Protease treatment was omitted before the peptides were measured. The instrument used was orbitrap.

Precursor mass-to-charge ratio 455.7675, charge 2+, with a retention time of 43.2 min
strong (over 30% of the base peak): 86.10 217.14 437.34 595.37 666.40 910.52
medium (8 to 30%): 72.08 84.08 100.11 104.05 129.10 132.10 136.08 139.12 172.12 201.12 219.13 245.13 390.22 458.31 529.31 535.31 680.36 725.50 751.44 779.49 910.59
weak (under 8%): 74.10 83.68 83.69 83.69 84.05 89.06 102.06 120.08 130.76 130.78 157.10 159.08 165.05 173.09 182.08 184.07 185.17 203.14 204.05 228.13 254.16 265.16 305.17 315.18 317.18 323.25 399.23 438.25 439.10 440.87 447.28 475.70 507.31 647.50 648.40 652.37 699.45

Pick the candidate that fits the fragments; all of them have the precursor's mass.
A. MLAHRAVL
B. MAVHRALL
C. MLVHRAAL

A, MLAHRAVL. In terms of matched b and y ions, the counts are 9 for A, 3 for B and 6 for C.

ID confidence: 0.99
Peak annotations: immonium V (72.08), immonium L/I (86.10), immonium M (104.05), y1 (132.10), a2 (217.14), b2 (245.13), b5²⁺ (305.17), b7²⁺ (390.22), y4 (458.31), y5 (595.37), a6 (652.37), y6 (666.40), b6 (680.36), y7 (779.49), precursor (910.52)